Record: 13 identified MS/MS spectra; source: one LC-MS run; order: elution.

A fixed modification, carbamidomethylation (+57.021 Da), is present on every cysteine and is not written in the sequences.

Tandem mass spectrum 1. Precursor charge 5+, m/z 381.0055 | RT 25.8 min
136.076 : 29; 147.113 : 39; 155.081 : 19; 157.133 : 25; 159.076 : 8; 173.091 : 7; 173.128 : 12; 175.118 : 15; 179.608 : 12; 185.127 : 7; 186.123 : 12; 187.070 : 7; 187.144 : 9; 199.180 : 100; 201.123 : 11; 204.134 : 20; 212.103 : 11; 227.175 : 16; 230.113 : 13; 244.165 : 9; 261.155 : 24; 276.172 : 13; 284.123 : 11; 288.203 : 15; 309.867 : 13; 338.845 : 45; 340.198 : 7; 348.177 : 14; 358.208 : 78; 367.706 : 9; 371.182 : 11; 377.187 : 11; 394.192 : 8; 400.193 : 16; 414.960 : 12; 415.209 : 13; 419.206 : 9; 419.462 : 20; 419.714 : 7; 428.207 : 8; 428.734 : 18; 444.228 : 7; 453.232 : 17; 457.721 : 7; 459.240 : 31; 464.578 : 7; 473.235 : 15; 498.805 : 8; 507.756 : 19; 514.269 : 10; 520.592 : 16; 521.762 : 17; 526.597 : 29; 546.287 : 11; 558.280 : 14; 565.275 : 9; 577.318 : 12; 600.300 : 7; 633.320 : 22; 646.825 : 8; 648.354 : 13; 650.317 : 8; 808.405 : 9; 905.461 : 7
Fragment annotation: 147.113 -> y1, 179.608 -> y4²⁺, 186.123 -> y2-H2O, 199.180 -> a2, 204.134 -> y2, 212.103 -> internal-PGG, 227.175 -> b2, 230.113 -> internal-ATG, 261.155 -> y3, 284.123 -> internal-PGE, 340.198 -> y4-H2O, 358.208 -> y4, 464.578 -> y14³⁺, 526.597 -> y16³⁺, 546.287 -> y6, 633.320 -> y7, 646.825 -> y13²⁺
Peptide matches:
* LIPGEVHRATGHSSTPGGK (prob. 99%)
Theoretical neutral mass: 1899.9915 Da; Precursor error: -0.2 ppm; Explained intensity: 40%; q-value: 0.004

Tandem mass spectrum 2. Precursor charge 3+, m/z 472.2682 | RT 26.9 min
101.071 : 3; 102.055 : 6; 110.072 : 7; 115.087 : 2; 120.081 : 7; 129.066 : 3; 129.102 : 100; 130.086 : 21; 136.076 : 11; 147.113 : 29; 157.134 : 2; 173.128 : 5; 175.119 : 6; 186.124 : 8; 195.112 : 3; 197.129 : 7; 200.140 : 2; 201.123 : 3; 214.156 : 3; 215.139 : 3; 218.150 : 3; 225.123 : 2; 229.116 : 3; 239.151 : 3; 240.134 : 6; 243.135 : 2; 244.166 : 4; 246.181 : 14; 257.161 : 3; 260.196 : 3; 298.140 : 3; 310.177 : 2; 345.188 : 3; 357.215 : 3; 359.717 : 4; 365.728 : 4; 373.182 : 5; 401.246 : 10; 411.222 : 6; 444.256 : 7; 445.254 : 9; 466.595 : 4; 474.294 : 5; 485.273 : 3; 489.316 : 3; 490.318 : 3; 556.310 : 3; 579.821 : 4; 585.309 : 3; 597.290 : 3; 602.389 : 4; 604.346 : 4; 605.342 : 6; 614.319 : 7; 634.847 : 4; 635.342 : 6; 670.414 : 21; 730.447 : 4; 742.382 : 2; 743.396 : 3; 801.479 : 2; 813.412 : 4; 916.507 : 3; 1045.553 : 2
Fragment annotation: 101.071 -> imm Q, 102.055 -> imm E, 120.081 -> b2-H2O²⁺, 129.102 -> y1-H2O, 130.086 -> y1-NH3, 147.113 -> y1, 239.151 -> b2-H2O, 240.134 -> b2-NH3, 246.181 -> y2, 257.161 -> b2, 357.215 -> y3-H2O, 365.728 -> y7²⁺, 401.246 -> y8²⁺, 466.595 -> prec-NH3³⁺, 474.294 -> y4, 579.821 -> y11²⁺, 585.309 -> b11²⁺, 597.290 -> b5-NH3, 602.389 -> y5, 614.319 -> b5, 634.847 -> b12²⁺, 635.342 -> y12-NH3²⁺, 730.447 -> y7, 742.382 -> b7, 801.479 -> y8, 813.412 -> b8, 916.507 -> y9, 1045.553 -> y10
Peptide matches:
* KQLEDAGAKVEVK (prob. 99%)
Theoretical neutral mass: 1413.7827 Da; Precursor error: +0.0 ppm; Explained intensity: 61%; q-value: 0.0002

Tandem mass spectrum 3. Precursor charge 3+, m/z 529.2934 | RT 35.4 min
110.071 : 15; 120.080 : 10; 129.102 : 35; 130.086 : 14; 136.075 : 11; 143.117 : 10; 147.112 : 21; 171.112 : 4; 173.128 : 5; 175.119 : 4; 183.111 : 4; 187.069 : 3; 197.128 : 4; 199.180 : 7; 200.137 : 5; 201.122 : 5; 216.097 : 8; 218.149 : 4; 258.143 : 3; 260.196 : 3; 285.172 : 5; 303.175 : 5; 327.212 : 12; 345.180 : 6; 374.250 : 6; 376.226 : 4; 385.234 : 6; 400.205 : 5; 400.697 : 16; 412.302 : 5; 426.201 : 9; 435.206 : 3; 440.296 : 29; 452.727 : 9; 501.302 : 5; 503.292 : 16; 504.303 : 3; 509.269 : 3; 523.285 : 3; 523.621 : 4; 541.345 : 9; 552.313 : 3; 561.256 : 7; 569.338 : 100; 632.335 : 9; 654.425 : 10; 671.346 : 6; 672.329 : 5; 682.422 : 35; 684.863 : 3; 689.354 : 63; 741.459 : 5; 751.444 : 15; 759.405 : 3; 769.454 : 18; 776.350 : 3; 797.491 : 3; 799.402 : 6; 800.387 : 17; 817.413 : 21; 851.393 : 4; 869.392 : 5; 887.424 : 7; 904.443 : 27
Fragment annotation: 129.102 -> y1-H2O, 130.086 -> y1-NH3, 143.117 -> internal-AV-CO, 147.112 -> y1, 171.112 -> internal-AV, 187.069 -> internal-GE, 200.137 -> y2-H2O, 201.122 -> y2-NH3, 216.097 -> internal-SQ, 218.149 -> y2, 285.172 -> b5²⁺, 327.212 -> b3, 345.180 -> y6²⁺, 374.250 -> y3, 376.226 -> b7-H2O²⁺, 385.234 -> b7²⁺, 400.205 -> y7-H2O²⁺, 400.697 -> y7-NH3²⁺, 412.302 -> a4, 440.296 -> b4, 452.727 -> y8²⁺, 503.292 -> y4, 509.269 -> y9²⁺, 523.285 -> prec-H2O³⁺, 523.621 -> prec-H2O³⁺+i, 541.345 -> a5, 552.313 -> b5-NH3, 569.338 -> b5, 632.335 -> y5, 654.425 -> a6, 671.346 -> y6-H2O, 672.329 -> y6-NH3, 682.422 -> b6, 684.863 -> b12²⁺, 689.354 -> y6, 741.459 -> a7, 751.444 -> b7-H2O, 769.454 -> b7, 799.402 -> y7-H2O, 800.387 -> y7-NH3, 817.413 -> y7, 887.424 -> y8-NH3, 904.443 -> y8
Peptide matches:
* RAVIELSQGEERAK (prob. 99%)
Theoretical neutral mass: 1584.8584 Da; Precursor error: +0.0 ppm; Explained intensity: 84%; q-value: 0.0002

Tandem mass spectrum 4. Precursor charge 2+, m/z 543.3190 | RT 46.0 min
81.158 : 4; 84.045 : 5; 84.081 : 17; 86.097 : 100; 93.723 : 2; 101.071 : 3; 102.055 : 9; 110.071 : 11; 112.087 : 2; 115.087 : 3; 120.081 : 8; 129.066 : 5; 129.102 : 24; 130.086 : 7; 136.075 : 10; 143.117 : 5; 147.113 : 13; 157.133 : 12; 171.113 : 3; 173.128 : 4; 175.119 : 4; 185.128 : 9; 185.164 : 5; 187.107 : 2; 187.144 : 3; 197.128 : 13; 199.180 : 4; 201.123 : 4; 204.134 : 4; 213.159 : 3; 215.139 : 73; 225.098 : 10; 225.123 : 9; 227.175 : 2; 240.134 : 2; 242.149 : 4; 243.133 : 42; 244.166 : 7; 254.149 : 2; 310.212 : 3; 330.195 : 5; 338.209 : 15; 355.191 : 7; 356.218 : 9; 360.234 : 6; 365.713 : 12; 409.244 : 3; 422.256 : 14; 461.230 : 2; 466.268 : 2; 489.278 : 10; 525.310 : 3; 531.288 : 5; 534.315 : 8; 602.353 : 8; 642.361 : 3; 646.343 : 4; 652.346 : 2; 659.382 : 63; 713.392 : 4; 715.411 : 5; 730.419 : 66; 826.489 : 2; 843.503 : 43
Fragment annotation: 84.045 -> imm E-H2O, 84.081 -> imm K-NH3, 86.097 -> imm L/I, 101.071 -> internal-AG-CO, 102.055 -> a1, 112.087 -> imm R-NH3, 129.066 -> internal-AG, 129.102 -> y1-H2O, 130.086 -> y1-NH3, 143.117 -> internal-GI-CO, 147.113 -> y1, 157.133 -> internal-LA-CO, 171.113 -> internal-GI, 185.128 -> internal-LA, 187.107 -> y2-NH3, 199.180 -> internal-IL-CO, 204.134 -> y2, 215.139 -> a2, 225.123 -> b2-H2O, 227.175 -> internal-IL, 242.149 -> internal-LAG, 243.133 -> b2, 330.195 -> y6²⁺, 338.209 -> b3-H2O, 356.218 -> b3, 360.234 -> y3, 365.713 -> y7²⁺, 409.244 -> b4-H2O, 422.256 -> y8²⁺, 466.268 -> b5-H2O, 489.278 -> y4, 534.315 -> prec-H2O²⁺, 642.361 -> y6-NH3, 659.382 -> y6, 713.392 -> y7-NH3, 730.419 -> y7, 843.503 -> y8
Peptide matches:
* EILAGIERGK (prob. 99%)
Theoretical neutral mass: 1084.6241 Da; Precursor error: -0.6 ppm; Explained intensity: 82%; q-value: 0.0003

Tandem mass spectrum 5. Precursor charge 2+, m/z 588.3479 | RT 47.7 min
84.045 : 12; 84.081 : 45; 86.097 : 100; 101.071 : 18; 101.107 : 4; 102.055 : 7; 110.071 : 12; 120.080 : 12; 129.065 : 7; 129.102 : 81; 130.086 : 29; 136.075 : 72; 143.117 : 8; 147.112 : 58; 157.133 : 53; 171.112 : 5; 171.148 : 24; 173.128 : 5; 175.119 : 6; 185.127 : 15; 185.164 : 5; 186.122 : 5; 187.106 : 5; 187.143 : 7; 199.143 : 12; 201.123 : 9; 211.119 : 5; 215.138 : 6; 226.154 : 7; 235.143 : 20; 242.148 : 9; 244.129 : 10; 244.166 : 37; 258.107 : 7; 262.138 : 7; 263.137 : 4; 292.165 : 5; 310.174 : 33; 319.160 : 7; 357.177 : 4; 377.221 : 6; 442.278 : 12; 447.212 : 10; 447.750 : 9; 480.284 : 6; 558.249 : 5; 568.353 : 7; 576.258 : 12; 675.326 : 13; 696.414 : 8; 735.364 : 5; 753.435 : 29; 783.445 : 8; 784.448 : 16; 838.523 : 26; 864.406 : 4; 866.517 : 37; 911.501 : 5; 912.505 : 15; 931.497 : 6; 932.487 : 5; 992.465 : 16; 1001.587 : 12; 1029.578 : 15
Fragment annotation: 84.045 -> imm Q-NH3, 84.081 -> imm K-NH3, 86.097 -> imm L/I, 101.071 -> imm Q, 101.107 -> imm K, 129.102 -> y1-H2O, 130.086 -> y1-NH3, 136.075 -> imm Y, 147.112 -> y1, 211.119 -> b2-NH3, 292.165 -> y2-H2O, 310.174 -> y2, 377.221 -> b7²⁺, 480.284 -> y4, 568.353 -> b5, 696.414 -> b6, 753.435 -> b7, 838.523 -> a8, 866.517 -> b8, 1001.587 -> a9, 1029.578 -> b9
Peptide matches:
* ARQVLQGLYK (prob. 99%)
Theoretical neutral mass: 1174.6822 Da; Precursor error: -0.8 ppm; Explained intensity: 57%; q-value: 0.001

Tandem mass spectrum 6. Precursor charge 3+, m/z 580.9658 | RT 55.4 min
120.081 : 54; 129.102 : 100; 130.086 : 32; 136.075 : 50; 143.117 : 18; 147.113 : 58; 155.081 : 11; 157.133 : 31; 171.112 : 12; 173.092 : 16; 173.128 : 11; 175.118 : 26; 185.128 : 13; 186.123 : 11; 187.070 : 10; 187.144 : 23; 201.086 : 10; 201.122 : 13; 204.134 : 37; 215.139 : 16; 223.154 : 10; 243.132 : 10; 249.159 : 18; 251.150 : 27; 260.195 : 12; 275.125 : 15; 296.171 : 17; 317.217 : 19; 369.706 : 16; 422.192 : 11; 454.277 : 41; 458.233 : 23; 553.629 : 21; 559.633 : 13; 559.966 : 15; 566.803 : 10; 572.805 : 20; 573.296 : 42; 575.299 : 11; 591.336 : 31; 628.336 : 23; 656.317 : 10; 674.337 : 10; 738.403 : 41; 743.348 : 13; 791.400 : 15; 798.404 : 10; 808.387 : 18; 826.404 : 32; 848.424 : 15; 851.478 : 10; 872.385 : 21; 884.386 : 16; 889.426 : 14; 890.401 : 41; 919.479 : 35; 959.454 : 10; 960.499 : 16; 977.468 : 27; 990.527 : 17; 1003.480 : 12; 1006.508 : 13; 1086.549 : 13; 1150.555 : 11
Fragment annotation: 120.081 -> imm F, 129.102 -> y1-H2O, 130.086 -> y1-NH3, 147.113 -> y1, 173.092 -> a2, 186.123 -> y2-H2O, 201.086 -> b2, 204.134 -> y2, 296.171 -> y5²⁺, 317.217 -> y3, 369.706 -> y6²⁺, 422.192 -> internal-FHH, 454.277 -> y4, 559.633 -> prec-CH4SO³⁺, 559.966 -> prec-CH4SO³⁺+i, 591.336 -> y5, 656.317 -> b6-H2O, 738.403 -> y6, 743.348 -> b7-H2O, 826.404 -> b8-CH4SO, 872.385 -> b8-H2O, 890.401 -> b8, 1003.480 -> b9, 1086.549 -> b10-CH4SO, 1150.555 -> b10
Peptide matches:
* EALRM[Oxidation]GSEIFHHLGK (prob. 99%)
Theoretical neutral mass: 1739.8777 Da; Precursor error: -1.2 ppm; Explained intensity: 49%; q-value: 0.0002

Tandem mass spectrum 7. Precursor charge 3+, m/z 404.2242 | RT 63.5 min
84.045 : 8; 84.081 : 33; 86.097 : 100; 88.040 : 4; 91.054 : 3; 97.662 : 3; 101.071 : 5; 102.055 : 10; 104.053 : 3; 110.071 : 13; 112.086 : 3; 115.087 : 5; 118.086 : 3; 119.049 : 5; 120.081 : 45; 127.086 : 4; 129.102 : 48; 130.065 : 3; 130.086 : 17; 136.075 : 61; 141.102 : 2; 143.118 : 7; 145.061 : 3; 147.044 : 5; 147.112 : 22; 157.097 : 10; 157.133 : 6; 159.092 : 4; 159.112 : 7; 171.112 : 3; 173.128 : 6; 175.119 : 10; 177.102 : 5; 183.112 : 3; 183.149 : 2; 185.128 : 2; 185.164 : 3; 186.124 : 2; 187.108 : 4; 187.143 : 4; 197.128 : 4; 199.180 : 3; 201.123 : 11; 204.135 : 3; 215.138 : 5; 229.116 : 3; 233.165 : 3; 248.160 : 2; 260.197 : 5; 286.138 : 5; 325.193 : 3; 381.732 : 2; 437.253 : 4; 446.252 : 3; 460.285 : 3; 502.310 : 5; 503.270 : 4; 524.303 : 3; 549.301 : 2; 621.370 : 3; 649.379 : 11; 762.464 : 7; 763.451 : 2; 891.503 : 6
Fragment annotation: 84.045 -> imm E-H2O, 84.081 -> imm K-NH3, 86.097 -> imm L/I, 101.071 -> imm Q, 102.055 -> imm E, 112.086 -> imm R-NH3, 120.081 -> imm F, 129.102 -> y1-H2O, 130.086 -> y1-NH3, 136.075 -> imm Y, 147.112 -> y1, 157.097 -> internal-GV, 201.123 -> y2-NH3, 229.116 -> internal-VE, 286.138 -> internal-GVE, 325.193 -> y5²⁺, 381.732 -> y6²⁺, 437.253 -> y7-H2O²⁺, 446.252 -> y7²⁺, 502.310 -> y4, 503.270 -> internal-FQRA, 524.303 -> y9²⁺, 649.379 -> y5, 762.464 -> y6, 891.503 -> y7
Peptide matches:
* YGVELFQRAK (prob. 99%)
Theoretical neutral mass: 1209.6506 Da; Precursor error: +0.1 ppm; Explained intensity: 73%; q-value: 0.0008

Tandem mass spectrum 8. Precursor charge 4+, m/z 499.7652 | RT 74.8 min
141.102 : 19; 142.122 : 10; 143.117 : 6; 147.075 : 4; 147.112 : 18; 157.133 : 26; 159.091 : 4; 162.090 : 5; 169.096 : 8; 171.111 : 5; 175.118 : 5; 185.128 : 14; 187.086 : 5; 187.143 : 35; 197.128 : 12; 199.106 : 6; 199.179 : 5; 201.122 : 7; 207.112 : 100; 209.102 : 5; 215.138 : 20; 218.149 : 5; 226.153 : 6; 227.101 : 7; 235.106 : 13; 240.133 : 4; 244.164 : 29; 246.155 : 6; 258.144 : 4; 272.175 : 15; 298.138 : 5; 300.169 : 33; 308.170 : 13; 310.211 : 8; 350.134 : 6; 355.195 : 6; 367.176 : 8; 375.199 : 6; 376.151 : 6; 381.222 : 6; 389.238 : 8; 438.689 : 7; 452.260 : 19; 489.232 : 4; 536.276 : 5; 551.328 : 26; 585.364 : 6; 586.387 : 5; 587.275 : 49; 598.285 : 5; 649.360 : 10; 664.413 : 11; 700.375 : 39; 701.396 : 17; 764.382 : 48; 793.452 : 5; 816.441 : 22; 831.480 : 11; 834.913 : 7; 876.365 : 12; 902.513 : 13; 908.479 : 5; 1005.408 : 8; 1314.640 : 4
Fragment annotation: 147.112 -> y1, 187.143 -> a2, 197.128 -> b2-H2O, 215.138 -> b2, 226.153 -> y2-H2O, 244.164 -> y2, 308.170 -> internal-VAH, 310.211 -> b3-H2O, 350.134 -> internal-AYD, 355.195 -> internal-PEK, 381.222 -> y3, 452.260 -> y4, 536.276 -> y9²⁺, 551.328 -> y5, 664.413 -> y6, 764.382 -> b14-NH3²⁺, 793.452 -> y7, 834.913 -> y15²⁺, 908.479 -> y8
Peptide matches:
* LTIPEKDGAYDELVAHPK (prob. 99%)
Theoretical neutral mass: 1995.0313 Da; Precursor error: +0.2 ppm; Explained intensity: 33%; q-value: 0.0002

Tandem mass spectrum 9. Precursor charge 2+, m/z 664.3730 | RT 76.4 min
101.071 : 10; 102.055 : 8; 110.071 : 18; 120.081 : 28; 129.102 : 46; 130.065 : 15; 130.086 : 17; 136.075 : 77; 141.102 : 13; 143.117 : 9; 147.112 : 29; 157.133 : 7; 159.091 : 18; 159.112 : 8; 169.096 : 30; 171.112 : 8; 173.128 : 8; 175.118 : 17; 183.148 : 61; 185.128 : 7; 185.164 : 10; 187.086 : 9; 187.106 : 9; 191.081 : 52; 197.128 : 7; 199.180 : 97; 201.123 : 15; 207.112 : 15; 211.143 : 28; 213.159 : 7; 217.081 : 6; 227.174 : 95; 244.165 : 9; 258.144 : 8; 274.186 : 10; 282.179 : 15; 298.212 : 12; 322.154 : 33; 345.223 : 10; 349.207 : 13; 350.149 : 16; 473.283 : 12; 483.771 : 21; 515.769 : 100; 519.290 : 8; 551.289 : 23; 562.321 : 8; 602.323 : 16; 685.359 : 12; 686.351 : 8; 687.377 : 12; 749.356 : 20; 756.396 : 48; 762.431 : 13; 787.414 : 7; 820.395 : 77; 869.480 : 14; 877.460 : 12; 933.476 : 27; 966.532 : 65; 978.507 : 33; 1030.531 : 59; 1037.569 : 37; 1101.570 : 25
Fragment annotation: 101.071 -> imm Q, 102.055 -> imm E, 175.118 -> y1, 199.180 -> a2, 227.174 -> b2, 282.179 -> internal-IAP, 298.212 -> b3, 345.223 -> y3, 473.283 -> y4, 483.771 -> y9-CH4SO²⁺, 515.769 -> y9²⁺, 519.290 -> y10-CH4SO²⁺, 551.289 -> y10²⁺, 602.323 -> y5, 685.359 -> y6-CH4SO, 749.356 -> y6, 756.396 -> y7-CH4SO, 820.395 -> y7, 869.480 -> y8-CH4SO, 933.476 -> y8, 966.532 -> y9-CH4SO, 1030.531 -> y9, 1037.569 -> y10-CH4SO, 1101.570 -> y10
Peptide matches:
* LIAPIAM[Oxidation]EQGLR (prob. 99%)
Theoretical neutral mass: 1326.7330 Da; Precursor error: -1.1 ppm; Explained intensity: 53%; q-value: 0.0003

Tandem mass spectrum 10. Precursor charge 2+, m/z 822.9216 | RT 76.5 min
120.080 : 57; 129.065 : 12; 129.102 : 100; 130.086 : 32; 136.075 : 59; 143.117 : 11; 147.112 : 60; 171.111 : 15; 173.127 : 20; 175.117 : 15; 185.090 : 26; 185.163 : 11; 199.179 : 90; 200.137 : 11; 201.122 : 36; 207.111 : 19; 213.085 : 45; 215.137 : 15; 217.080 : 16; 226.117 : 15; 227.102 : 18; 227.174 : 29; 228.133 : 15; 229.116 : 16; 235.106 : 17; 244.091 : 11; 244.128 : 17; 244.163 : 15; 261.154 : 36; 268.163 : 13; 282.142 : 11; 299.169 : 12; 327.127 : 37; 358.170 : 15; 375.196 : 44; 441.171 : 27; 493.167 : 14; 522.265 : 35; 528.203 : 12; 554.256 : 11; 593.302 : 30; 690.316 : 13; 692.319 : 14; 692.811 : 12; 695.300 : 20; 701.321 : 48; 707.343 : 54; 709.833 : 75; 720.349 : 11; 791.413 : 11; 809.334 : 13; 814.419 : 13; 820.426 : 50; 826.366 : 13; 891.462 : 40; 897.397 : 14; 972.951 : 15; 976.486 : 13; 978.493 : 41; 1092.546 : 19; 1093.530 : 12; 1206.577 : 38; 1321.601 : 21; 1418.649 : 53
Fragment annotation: 120.080 -> imm F, 129.102 -> y1-H2O, 130.086 -> y1-NH3, 147.112 -> y1, 185.090 -> internal-PD-CO, 199.179 -> a2, 200.137 -> internal-LN-CO, 213.085 -> internal-PD, 227.174 -> b2, 228.133 -> internal-LN, 244.128 -> y2-NH3, 261.154 -> y2, 299.169 -> internal-ALN, 327.127 -> internal-PDN, 358.170 -> y3-NH3, 375.196 -> y3, 441.171 -> internal-PDNN, 522.265 -> y4, 528.203 -> internal-PDNNS, 593.302 -> y5, 690.316 -> y6-NH3, 701.321 -> y13-NH3²⁺, 707.343 -> y6, 709.833 -> y13²⁺, 820.426 -> y7, 891.462 -> y8, 978.493 -> y9, 1092.546 -> y10, 1206.577 -> y11, 1321.601 -> y12, 1418.649 -> y13
Peptide matches:
* IIPDNNSALNAFNNK (prob. 99%)
Theoretical neutral mass: 1643.8267 Da; Precursor error: +1.2 ppm; Explained intensity: 69%; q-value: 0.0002

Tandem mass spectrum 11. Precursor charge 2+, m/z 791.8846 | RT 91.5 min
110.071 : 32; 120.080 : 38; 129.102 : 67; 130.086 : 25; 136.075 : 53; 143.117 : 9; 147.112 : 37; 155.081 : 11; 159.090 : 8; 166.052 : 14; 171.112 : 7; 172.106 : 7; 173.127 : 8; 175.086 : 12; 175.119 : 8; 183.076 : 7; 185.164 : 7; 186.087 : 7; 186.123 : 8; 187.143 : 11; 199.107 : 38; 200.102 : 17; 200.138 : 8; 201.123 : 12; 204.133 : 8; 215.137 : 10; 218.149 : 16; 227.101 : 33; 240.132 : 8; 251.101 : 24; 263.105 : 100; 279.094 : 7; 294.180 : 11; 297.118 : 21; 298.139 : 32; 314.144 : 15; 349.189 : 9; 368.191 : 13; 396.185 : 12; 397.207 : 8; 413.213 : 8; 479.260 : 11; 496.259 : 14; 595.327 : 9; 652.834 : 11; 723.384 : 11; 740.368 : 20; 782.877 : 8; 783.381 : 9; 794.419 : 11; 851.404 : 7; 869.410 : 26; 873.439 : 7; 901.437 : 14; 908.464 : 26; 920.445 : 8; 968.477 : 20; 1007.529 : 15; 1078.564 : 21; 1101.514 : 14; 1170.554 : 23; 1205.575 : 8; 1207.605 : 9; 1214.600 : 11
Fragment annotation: 120.080 -> imm F, 129.102 -> y1-H2O, 130.086 -> y1-NH3, 136.075 -> imm Y, 147.112 -> y1, 200.138 -> y2-H2O, 201.123 -> y2-NH3, 218.149 -> y2, 251.101 -> a2, 279.094 -> b2, 298.139 -> internal-PEA, 314.144 -> internal-NAQ, 349.189 -> y3, 397.207 -> internal-PEAV, 413.213 -> internal-VNAQ, 496.259 -> y4, 595.327 -> y5, 652.834 -> y12²⁺, 723.384 -> y6, 782.877 -> prec-H2O²⁺, 783.381 -> prec-H2O²⁺+i, 794.419 -> y7, 908.464 -> y8, 1007.529 -> y9, 1078.564 -> y10, 1207.605 -> y11
Peptide matches:
* DYPEAVNAQVFMAK (prob. 99%)
Theoretical neutral mass: 1581.7497 Da; Precursor error: +3.1 ppm; Explained intensity: 46%; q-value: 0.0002

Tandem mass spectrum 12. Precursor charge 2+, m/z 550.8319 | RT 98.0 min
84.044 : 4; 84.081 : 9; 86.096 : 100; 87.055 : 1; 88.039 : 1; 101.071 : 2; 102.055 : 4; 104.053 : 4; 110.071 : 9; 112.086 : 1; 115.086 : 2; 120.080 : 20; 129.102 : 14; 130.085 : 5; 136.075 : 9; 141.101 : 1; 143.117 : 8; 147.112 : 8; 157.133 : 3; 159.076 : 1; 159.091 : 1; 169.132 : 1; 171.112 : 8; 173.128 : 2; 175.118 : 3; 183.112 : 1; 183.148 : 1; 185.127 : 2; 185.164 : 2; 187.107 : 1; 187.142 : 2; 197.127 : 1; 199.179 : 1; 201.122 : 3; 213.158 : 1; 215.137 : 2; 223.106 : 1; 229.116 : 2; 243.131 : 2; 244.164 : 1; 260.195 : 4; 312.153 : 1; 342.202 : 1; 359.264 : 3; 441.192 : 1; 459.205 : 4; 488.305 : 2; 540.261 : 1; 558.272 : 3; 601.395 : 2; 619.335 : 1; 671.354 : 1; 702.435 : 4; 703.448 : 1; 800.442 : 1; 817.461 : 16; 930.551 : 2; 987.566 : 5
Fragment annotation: 84.044 -> imm E-H2O, 84.081 -> imm K-NH3, 86.096 -> imm L/I, 88.039 -> imm D, 102.055 -> imm E, 129.102 -> y1-H2O, 130.085 -> y1-NH3, 143.117 -> a2, 147.112 -> y1, 171.112 -> b2, 185.164 -> internal-VL-CO, 187.142 -> internal-TL-CO, 197.127 -> internal-TL-H2O, 201.122 -> internal-ID-CO, 213.158 -> internal-VL, 215.137 -> internal-TL, 229.116 -> internal-ID, 243.131 -> internal-LE, 260.195 -> y2, 342.202 -> internal-LEV, 359.264 -> y3, 459.205 -> internal-DTLE, 488.305 -> y4, 702.435 -> y6, 800.442 -> y7-NH3, 817.461 -> y7, 930.551 -> y8, 987.566 -> y9
Peptide matches:
* LGIDTLEVLK (prob. 99%)
Theoretical neutral mass: 1099.6489 Da; Precursor error: +0.3 ppm; Explained intensity: 73%; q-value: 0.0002

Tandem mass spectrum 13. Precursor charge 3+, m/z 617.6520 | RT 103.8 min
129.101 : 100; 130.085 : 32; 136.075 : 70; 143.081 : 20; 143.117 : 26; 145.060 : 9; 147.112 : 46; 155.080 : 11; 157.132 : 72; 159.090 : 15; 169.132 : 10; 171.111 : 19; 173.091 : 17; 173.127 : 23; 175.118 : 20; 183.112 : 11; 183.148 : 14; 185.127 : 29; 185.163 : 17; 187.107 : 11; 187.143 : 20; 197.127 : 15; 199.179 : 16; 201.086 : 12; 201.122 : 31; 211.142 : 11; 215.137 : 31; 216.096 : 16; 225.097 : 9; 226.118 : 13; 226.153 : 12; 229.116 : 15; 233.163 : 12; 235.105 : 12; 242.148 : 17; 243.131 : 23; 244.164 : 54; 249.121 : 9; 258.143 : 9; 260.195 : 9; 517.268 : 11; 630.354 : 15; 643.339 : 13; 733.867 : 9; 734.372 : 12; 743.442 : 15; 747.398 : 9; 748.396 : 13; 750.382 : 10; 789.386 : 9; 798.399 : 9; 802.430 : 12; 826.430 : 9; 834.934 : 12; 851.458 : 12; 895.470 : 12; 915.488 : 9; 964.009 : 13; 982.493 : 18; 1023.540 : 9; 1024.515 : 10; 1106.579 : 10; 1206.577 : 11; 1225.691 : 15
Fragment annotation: 129.101 -> y1-H2O, 130.085 -> y1-NH3, 136.075 -> imm Y, 143.081 -> b2, 147.112 -> y1, 226.153 -> y2-H2O, 244.164 -> y2, 733.867 -> y12²⁺, 734.372 -> y12²⁺+i, 748.396 -> y6, 789.386 -> y13-H2O²⁺, 798.399 -> y13²⁺, 895.470 -> y7, 982.493 -> y8, 1206.577 -> y10
Peptide matches:
* AAIEFLSHSFYNNLPK (prob. 99%)
Theoretical neutral mass: 1849.9363 Da; Precursor error: -1.1 ppm; Explained intensity: 36%; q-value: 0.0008

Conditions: The proteins were cleaved with trypsin. The peptide ions were fragmented by HCD; the mass spectrometer was Q Exactive Plus.